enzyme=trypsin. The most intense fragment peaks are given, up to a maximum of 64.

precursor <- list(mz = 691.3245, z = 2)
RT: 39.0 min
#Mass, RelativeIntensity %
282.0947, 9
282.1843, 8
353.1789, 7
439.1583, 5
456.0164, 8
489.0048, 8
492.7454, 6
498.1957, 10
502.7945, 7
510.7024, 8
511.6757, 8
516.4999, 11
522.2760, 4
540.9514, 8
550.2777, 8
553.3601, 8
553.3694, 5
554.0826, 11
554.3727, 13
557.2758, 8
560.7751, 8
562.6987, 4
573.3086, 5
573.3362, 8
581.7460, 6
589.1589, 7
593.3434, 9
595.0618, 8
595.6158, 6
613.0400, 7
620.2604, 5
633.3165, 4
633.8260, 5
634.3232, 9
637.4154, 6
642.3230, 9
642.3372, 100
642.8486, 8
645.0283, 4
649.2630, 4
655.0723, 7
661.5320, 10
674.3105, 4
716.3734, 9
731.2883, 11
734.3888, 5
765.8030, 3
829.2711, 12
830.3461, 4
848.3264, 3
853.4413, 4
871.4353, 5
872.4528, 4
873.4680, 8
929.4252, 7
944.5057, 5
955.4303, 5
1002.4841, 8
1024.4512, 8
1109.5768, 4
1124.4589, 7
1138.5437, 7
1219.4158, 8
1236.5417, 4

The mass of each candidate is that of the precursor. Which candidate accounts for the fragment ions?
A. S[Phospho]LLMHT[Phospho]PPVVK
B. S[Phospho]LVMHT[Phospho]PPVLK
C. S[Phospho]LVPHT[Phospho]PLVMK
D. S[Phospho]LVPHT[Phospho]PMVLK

B
b and y ions matched to peaks: 0 for A, 5 for B, 1 for C and 1 for D.

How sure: 0.99
Assigned peaks: 553.3694 -> y5, 734.3888 -> y6, 871.4353 -> y7, 1002.4841 -> y8, 829.2711 -> b6, 716.3734 -> y6-H2O, 853.4413 -> y7-H2O, 492.7454 -> y8-H2O(2+), 282.1843 -> b3-H3PO4, 550.2777 -> b5-H3PO4, 731.2883 -> b6-H3PO4, 642.3372 -> p-H3PO4(2+)